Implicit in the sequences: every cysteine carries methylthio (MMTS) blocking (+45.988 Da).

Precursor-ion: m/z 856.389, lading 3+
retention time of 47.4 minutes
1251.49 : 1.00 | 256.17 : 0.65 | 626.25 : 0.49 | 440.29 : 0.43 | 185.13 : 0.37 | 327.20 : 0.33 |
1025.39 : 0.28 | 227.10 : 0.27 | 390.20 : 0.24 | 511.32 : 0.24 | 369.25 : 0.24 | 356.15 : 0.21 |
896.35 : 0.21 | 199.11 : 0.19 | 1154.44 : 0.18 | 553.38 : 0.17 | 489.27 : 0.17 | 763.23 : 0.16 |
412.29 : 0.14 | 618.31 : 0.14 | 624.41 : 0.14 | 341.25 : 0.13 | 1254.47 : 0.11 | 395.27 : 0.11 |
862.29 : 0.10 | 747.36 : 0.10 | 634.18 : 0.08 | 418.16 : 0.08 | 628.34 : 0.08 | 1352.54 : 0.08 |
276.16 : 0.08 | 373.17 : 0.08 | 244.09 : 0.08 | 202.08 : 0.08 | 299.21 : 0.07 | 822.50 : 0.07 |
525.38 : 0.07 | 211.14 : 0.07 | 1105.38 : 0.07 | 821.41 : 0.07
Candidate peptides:
- LAALALASSENSSTPEECEEVNEK (0.99)
Cleavages seen: 16 of 23; Species: Mus musculus; Neutral mass: 2566.145 Da; Stretches of unproven order: L1-A2, S8-S13, E23-K24
Peak annotations:
m/z 1251.49: y10
m/z 256.17: b3
m/z 626.25: y10^2
m/z 440.29: b5
m/z 185.13: b2
m/z 327.20: AALA internal
m/z 1025.39: y8
m/z 227.10: PE internal
m/z 390.20: y3
m/z 369.25: b4
m/z 356.15: PEE internal
m/z 896.35: y7
m/z 199.11: TP internal
m/z 1154.44: y9
m/z 553.38: b6
m/z 489.27: y4
m/z 763.23: PEECEE internal
m/z 412.29: a5
m/z 618.31: y5
m/z 624.41: b7
m/z 341.25: a4
m/z 747.36: y6
m/z 634.18: PEECE internal
m/z 418.16: SSEN internal
m/z 1352.54: y11
m/z 276.16: y2
m/z 373.17: y3-NH3
m/z 244.09: EN internal
m/z 202.08: NS internal
m/z 525.38: a6

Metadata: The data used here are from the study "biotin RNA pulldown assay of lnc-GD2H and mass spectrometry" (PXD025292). This one is from Mus musculus. The study asks which proteins bind the long non-coding RNA lnc-GD2H in mouse C2C12 myoblasts. Biotinylated lnc-GD2H RNA made by in vitro transcription was incubated with C2C12 protein extract and pulled down with streptavidin beads. A gel band differing from the antisense control was excised for MS identification. Sample conditions: strain: C2C12; material: myoblast cell protein extract; treatment: biotinylated lnc-GD2H RNA pulldown; extract: streptavidin RNA pulldown, excised gel band. Digestion protease: trypsin. Acquisition was done on Q Exactive.